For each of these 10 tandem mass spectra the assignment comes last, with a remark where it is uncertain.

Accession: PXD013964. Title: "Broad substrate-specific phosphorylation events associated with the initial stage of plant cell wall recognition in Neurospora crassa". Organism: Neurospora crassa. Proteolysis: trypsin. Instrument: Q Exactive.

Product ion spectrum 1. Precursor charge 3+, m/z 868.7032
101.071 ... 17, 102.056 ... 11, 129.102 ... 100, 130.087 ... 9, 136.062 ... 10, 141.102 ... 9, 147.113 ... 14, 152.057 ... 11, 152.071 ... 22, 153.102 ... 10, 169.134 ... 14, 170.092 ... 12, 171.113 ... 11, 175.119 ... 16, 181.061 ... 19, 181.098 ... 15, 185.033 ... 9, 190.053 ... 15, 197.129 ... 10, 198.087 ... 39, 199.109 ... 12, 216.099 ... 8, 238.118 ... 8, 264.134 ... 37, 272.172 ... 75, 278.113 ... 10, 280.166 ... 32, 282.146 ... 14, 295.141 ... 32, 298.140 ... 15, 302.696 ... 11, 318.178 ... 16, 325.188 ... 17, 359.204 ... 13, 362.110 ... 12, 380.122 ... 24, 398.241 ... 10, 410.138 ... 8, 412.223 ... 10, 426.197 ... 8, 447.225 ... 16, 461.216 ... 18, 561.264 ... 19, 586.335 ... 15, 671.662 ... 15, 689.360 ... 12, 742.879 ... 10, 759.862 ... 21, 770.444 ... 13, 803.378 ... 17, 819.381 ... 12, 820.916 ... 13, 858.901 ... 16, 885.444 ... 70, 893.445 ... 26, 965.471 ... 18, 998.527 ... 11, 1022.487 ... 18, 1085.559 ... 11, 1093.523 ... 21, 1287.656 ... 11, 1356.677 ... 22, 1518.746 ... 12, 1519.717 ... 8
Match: S(ph)QPTT(ph)PVQSPAEQAEGFKNEGNK, probability 0.75; else S(ph)QPT(ph)TPVQSPAEQAEGFKNEGNK, probability 0.15; else SQPT(ph)T(ph)PVQSPAEQAEGFKNEGNK, probability 0.10
Localization is not certain.
Protein: DNAJ domain-containing protein (NCU00170, Q7RXN8); Measured neutral mass: 2603.088 Da
Assigned peaks for the first candidate:
ion	m/z
immonium Q	101.071
immonium E	102.056
y(1)-H2O	129.102
y(1)-NH3	130.087
y(1)	147.113
b(2)-H3PO4	198.087
b(3)-H3PO4	295.141
internal-PAE	298.140
y(3)	318.178
internal-PVQ	325.188
internal-PTT(ph)-H2O	362.110
internal-PTT(ph)	380.122
internal-PVQS	412.223
internal-PAEQ	426.197
y(4)	447.225
y(5)	561.264
y(6)	689.360
y(14)^2	759.862
y(15)^2	803.378
y(16)-NH3^2	858.901
y(8)	893.445
y(18)^2	965.471
y(9)	1022.487
y(10)	1093.523
y(14)	1518.746

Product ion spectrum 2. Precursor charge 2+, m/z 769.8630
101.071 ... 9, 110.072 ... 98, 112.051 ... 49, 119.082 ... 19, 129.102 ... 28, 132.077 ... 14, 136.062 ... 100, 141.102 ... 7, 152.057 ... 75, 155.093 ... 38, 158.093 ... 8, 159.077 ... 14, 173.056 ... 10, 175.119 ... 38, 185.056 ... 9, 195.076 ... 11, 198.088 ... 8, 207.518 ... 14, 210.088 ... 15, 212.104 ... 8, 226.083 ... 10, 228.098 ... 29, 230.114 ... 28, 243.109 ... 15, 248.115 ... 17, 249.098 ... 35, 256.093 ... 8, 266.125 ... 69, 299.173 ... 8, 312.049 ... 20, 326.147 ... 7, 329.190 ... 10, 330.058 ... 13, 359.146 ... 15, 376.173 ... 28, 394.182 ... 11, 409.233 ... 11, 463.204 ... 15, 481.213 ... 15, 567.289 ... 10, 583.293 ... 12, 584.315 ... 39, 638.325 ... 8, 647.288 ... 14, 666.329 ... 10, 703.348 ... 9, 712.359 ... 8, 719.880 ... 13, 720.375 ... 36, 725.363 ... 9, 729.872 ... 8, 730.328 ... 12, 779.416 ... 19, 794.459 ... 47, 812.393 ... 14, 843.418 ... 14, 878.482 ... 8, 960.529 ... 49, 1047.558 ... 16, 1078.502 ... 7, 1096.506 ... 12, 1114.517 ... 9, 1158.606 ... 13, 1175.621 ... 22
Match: HQQSPS(ph)PLPSAGPR, probability 0.99
Modified residues: phosphorylation on S6; Protein: Anucleate primary sterigmata protein B (NCU17239, V5IMM0); Measured neutral mass: 1537.711 Da; Order taken from the database: H1-Q2, P5-S6, P7-L8, P9-A11, G12-P13
Assigned peaks:
ion	m/z
immonium Q	101.071
immonium H	110.072
y(1)-NH3	158.093
y(1)	175.119
b(2)-H2O	248.115
b(2)-NH3	249.098
b(2)	266.125
y(3)	329.190
b(3)-H2O	376.173
b(3)	394.182
b(4)-H2O	463.204
b(4)	481.213
y(6)-NH3	567.289
y(6)	584.315
b(6)-H3PO4	647.288
y(8)	794.459
y(10)-H3PO4	960.529
y(11)-H3PO4	1047.558
y(12)-H3PO4	1175.621

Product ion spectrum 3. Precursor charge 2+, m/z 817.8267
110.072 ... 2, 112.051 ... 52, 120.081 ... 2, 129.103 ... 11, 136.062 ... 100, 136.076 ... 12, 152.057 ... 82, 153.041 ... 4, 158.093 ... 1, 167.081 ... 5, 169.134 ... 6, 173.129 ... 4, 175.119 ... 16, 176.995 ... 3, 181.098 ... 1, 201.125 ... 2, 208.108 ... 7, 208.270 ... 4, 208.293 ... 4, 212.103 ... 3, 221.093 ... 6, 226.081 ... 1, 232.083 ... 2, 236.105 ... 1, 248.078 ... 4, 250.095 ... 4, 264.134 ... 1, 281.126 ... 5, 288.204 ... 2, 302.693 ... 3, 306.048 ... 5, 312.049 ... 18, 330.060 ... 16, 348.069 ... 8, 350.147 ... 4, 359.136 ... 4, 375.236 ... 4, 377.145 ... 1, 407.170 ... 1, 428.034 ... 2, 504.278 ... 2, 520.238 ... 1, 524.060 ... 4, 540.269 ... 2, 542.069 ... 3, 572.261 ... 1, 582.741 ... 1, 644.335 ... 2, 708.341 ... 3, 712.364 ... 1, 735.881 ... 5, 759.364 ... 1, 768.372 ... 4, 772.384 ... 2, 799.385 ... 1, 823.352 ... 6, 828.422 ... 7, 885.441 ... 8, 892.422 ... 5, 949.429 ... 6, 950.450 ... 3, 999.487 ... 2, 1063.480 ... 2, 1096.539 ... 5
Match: YGSS(ph)PNGPSGM(ox)ESLR, probability 0.70; else YGS(ph)SPNGPSGM(ox)ESLR, probability 0.20
Localization is not certain.
Protein: Uncharacterized protein (NCU08229, Q7S3L4); Measured neutral mass: 1633.639 Da
Assigned peaks for the first candidate:
ion	m/z
immonium Y	136.076
y(1)-NH3	158.093
y(1)	175.119
b(2)	221.093
y(2)	288.204
y(3)	375.236
b(4)-H3PO4	377.145
y(4)	504.278
y(11)-NH3^2	572.261
y(6)-CH4SO	644.335
y(6)	708.341
y(8)-CH4SO	828.422
y(9)-CH4SO	885.441
y(8)	892.422
y(10)-CH4SO	999.487
y(10)	1063.480
y(11)-CH4SO	1096.539

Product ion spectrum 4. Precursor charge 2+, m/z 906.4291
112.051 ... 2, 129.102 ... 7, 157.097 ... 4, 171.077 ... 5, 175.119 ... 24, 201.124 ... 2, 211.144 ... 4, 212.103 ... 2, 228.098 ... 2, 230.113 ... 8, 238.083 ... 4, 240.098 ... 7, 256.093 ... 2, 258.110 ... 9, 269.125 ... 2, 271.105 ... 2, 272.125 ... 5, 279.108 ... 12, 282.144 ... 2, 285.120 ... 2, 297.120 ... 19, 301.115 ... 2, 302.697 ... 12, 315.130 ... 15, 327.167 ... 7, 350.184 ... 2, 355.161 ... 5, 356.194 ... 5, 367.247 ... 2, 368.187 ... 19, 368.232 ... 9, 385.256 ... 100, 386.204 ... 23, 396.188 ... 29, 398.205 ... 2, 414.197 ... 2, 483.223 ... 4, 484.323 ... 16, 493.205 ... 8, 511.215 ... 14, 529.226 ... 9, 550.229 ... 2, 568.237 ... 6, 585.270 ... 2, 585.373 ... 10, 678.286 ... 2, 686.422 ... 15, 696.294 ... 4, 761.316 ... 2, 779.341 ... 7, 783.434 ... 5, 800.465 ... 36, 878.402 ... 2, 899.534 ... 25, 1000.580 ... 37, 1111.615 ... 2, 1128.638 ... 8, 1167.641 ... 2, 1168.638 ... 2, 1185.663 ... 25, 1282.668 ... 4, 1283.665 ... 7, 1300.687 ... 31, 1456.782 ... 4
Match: SS(ph)TGVDGQTVNTTVPIR, probability 0.45; else SST(ph)GVDGQTVNTTVPIR, probability 0.35; else S(ph)STGVDGQTVNTTVPIR, probability 0.20
Localization is not certain.
Protein: DUF21 and CBS domain-containing protein (NCU04814, Q7S6M1); Measured neutral mass: 1810.844 Da
Assigned peaks for the first candidate:
ion	m/z
internal-GV-CO	129.102
internal-GV	157.097
y(1)	175.119
internal-TV	201.124
internal-PI	211.144
internal-QT-H2O	212.103
internal-QT	230.113
b(3)-H3PO4	258.110
internal-GVD	272.125
internal-DGQ	301.115
b(4)-H3PO4	315.130
y(3)-H2O	367.247
y(3)-NH3	368.232
y(3)	385.256
internal-GQTV	386.204
b(5)-H3PO4	414.197
y(4)	484.323
b(6)-H3PO4	529.226
y(5)	585.373
y(6)	686.422
y(7)-NH3	783.434
y(7)	800.465
y(8)	899.534
y(9)	1000.580
y(10)-NH3	1111.615
y(10)	1128.638
y(11)-H2O	1167.641
y(11)-NH3	1168.638
y(11)	1185.663
y(12)-H2O	1282.668
y(12)-NH3	1283.665
y(12)	1300.687
y(14)	1456.782

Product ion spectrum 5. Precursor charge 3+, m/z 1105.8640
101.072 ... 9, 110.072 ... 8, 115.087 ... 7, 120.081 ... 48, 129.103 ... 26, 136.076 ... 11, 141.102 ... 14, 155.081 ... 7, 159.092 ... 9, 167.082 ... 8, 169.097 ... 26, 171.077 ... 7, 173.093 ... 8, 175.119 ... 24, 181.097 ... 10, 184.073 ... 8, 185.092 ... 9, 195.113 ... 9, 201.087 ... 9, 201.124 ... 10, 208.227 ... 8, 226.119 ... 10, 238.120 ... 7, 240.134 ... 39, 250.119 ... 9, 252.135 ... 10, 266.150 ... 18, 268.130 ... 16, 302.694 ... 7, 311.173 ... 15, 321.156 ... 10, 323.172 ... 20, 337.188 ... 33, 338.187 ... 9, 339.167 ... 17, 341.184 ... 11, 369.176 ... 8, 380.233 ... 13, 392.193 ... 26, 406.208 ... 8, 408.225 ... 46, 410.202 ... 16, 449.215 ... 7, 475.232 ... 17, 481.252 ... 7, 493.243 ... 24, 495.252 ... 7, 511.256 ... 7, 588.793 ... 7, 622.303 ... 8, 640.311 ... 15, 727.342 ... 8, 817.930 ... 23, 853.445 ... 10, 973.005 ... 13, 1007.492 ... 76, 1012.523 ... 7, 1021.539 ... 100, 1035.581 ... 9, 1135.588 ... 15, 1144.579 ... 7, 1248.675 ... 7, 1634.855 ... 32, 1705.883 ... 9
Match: ST(ph)PAATFSWSSAPPAAAPSTTLKPQTTGSNFR, probability 0.25; else STPAATFS(ph)WSSAPPAAAPSTTLKPQTTGSNFR, probability 0.20; else S(ph)TPAATFSWSSAPPAAAPSTTLKPQTTGSNFR, probability 0.15; else STPAATFSWS(ph)SAPPAAAPSTTLKPQTTGSNFR, probability 0.15
Localization is not certain.
Measured neutral mass: 3314.570 Da
Assigned peaks for the first candidate:
ion	m/z
immonium Q	101.072
immonium F	120.081
internal-PA-CO	141.102
internal-AT-H2O	155.081
immonium W	159.092
internal-PS-H2O	167.082
internal-PA	169.097
b(2)-H3PO4	171.077
internal-AT	173.093
y(1)	175.119
internal-PS	185.092
internal-PP	195.113
internal-PQ	226.119
internal-PAA	240.134
internal-APP	266.150
b(3)-H3PO4	268.130
internal-PAAA	311.173
internal-APPA	337.188
b(4)-H3PO4	339.167
internal-PAAT	341.184
internal-PPAAA	408.225
b(5)-H3PO4	410.202
b(6)-H3PO4	511.256
y(15)^2	817.930
y(16)^2	853.445
y(19)^2	973.005
y(9)	1007.492
y(20)-H2O^2	1012.523
y(20)^2	1021.539
y(10)	1135.588
y(11)	1248.675
y(15)	1634.855
y(16)	1705.883

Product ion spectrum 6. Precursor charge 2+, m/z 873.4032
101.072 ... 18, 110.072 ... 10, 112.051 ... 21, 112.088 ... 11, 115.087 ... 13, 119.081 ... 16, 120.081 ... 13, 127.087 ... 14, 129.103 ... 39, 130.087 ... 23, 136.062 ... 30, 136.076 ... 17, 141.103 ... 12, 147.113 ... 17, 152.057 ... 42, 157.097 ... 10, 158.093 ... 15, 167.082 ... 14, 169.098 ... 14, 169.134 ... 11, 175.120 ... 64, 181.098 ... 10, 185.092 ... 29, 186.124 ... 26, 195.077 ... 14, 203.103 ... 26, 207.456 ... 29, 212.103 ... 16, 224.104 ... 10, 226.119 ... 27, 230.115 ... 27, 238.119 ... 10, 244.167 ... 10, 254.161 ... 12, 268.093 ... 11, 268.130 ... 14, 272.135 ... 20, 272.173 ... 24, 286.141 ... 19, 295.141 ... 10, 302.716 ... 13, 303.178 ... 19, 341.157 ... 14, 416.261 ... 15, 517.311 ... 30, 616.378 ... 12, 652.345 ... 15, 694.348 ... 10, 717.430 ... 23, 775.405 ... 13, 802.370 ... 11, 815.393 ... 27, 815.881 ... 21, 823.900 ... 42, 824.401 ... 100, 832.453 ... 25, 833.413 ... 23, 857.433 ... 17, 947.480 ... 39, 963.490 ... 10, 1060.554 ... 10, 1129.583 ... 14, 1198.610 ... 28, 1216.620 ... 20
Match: TTTQSS(ph)IDDTVTLQR, probability 0.80; else TTTQS(ph)SIDDTVTLQR, probability 0.15
Localization is not certain.
Protein: Two-component system protein A (hcp-1, Q7RZ05); Measured neutral mass: 1744.792 Da
Assigned peaks for the first candidate:
ion	m/z
immonium Q	101.072
immonium R-NH3	112.088
y(1)-NH3	158.093
y(1)	175.120
b(2)-H2O	185.092
b(2)	203.103
b(3)-H2O	286.141
y(2)	303.178
y(3)	416.261
y(4)	517.311
y(5)	616.378
y(6)	717.430
y(7)	832.453
y(8)	947.480
y(10)-H3PO4	1129.583
y(11)-H3PO4	1216.620

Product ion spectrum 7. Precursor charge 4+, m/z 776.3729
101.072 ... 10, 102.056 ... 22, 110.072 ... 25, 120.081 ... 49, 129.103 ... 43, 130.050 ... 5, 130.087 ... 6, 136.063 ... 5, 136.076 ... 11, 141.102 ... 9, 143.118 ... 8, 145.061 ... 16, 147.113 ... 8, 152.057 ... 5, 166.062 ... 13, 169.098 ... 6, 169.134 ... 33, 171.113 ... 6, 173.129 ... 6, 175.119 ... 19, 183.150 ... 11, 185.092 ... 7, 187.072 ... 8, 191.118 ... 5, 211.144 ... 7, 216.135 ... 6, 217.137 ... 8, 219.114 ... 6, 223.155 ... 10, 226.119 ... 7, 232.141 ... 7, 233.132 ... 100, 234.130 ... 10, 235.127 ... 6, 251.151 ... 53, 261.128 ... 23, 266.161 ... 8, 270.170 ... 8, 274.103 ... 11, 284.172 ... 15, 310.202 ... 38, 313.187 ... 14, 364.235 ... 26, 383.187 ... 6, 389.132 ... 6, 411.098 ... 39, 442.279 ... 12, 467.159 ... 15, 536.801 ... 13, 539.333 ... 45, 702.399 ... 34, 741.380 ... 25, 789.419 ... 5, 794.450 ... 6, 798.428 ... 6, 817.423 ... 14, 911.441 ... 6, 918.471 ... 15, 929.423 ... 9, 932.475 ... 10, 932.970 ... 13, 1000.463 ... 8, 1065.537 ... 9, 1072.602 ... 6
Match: SGEPLTKVDS(ph)AVQGLEATS(ph)PPKESHIHK, probability 0.20; else SGEPLTKVDSAVQGLEAT(ph)S(ph)PPKESHIHK, probability 0.10; else SGEPLT(ph)KVDSAVQGLEATS(ph)PPKESHIHK, probability 0.10; else SGEPLTKVDS(ph)AVQGLEAT(ph)SPPKESHIHK, probability 0.05
Localization is not certain.
Measured neutral mass: 3101.462 Da
Assigned peaks for the first candidate:
ion	m/z
immonium Q	101.072
immonium E	102.056
immonium H	110.072
y(1)-H2O	129.103
y(1)-NH3	130.087
b(2)	145.061
y(1)	147.113
y(2)-H2O	266.161
b(3)	274.103
y(2)	284.172
y(9)^2	536.801
y(24)^3	911.441

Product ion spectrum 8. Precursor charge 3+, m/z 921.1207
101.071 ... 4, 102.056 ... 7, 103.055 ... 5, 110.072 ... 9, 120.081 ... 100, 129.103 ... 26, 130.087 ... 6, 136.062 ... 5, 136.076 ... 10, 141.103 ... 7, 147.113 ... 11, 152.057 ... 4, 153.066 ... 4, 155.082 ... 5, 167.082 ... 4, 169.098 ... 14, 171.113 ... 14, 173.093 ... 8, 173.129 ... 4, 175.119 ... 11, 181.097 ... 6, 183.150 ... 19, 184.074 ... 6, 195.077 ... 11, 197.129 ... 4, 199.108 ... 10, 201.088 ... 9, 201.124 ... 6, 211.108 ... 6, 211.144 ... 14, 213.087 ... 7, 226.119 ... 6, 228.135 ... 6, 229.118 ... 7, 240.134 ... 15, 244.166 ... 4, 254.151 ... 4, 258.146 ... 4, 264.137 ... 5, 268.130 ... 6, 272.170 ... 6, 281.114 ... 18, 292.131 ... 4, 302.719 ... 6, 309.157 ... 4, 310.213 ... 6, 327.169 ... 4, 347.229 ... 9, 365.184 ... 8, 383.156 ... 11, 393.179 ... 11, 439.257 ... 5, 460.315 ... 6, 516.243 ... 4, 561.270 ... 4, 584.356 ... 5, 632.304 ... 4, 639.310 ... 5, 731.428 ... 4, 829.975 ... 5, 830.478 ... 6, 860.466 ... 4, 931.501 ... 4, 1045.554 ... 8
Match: (ac)-STPTPAASGTAT(ph)PIVELNAEEAALSLK, probability 0.45; else (ac)-ST(ph)PTPAASGTATPIVELNAEEAALSLK, probability 0.15; else (ac)-STPT(ph)PAASGTATPIVELNAEEAALSLK, probability 0.10; else (ac)-S(ph)TPTPAASGTATPIVELNAEEAALSLK, probability 0.10
Localization is not certain.
Measured neutral mass: 2760.340 Da
Assigned peaks for the first candidate:
ion	m/z
a(1)	102.056
y(1)-H2O	129.103
y(1)-NH3	130.087
y(1)	147.113
b(2)-H2O	213.087
y(3)	347.229
y(4)	460.315
y(7)	731.428
y(8)	860.466
y(9)	931.501
y(10)	1045.554

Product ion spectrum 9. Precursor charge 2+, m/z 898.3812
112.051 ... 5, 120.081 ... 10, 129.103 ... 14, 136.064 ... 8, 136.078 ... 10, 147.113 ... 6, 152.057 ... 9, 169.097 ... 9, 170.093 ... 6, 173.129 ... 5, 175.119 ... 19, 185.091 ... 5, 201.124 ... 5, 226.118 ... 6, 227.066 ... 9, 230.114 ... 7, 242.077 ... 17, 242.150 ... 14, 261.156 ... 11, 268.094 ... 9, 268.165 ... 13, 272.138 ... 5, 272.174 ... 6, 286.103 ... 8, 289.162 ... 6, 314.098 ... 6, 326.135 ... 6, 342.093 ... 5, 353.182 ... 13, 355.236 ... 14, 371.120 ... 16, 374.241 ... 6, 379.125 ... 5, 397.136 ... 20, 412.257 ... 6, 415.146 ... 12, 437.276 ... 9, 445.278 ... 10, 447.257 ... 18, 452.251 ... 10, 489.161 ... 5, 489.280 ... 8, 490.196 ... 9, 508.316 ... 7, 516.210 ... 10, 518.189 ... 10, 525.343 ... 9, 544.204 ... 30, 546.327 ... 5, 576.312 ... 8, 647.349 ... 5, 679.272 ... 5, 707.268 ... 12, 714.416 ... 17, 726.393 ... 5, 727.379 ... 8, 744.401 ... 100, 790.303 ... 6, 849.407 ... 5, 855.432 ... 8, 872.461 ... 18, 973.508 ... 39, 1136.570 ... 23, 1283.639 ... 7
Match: TS(ph)DEFYTQPASSLNR, probability 0.70; else T(ph)SDEFYTQPASSLNR, probability 0.30
Localization is not certain.
Protein: DUF8035 domain-containing protein (NCU08334, Q7SGS8); Measured neutral mass: 1794.748 Da
Assigned peaks for the first candidate:
ion	m/z
immonium F	120.081
immonium Y	136.078
internal-PA	169.097
internal-SL-CO	173.129
y(1)	175.119
internal-SL	201.124
internal-QP	226.118
internal-TQ	230.114
y(2)-NH3	272.138
b(3)-H3PO4	286.103
y(2)	289.162
b(4)-H3PO4	415.146
y(4)	489.280
y(5)	576.312
y(6)	647.349
y(7)-H2O	726.393
y(7)-NH3	727.379
y(7)	744.401
y(8)-NH3	855.432
y(8)	872.461
y(9)	973.508
y(10)	1136.570
y(11)	1283.639

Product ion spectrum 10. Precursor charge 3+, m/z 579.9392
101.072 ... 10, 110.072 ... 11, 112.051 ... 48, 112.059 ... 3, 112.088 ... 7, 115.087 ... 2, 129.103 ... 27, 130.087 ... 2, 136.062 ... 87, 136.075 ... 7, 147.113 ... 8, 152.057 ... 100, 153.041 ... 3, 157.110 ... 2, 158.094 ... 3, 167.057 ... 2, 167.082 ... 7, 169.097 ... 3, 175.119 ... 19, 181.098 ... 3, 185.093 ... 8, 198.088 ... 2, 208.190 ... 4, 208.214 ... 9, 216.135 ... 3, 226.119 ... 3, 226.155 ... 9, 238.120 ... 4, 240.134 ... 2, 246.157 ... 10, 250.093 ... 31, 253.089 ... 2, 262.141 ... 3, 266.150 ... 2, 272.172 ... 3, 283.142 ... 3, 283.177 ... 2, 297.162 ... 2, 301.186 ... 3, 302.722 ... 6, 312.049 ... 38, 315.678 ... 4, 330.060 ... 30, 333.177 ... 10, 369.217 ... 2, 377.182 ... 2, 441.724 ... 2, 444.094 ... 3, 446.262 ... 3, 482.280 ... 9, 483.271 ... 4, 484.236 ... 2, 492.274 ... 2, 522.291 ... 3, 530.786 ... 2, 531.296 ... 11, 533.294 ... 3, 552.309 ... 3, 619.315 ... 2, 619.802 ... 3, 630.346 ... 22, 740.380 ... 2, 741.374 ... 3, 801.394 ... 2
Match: KPKSEDGS(ph)AQPSIADK, probability 0.55; else KPKS(ph)EDGSAQPSIADK, probability 0.30
Localization is not certain.
Protein: Uncharacterized protein (NCU02272, Q7S594); Measured neutral mass: 1736.796 Da
Assigned peaks for the first candidate:
ion	m/z
immonium Q	101.072
y(1)-H2O	129.103
y(1)-NH3	130.087
y(1)	147.113
b(2)	226.155
y(2)	262.141
y(6)^2	315.678
y(3)	333.177
b(9)-H3PO4^2	441.724
y(4)	446.262
y(5)	533.294
y(6)	630.346
y(7)-NH3	741.374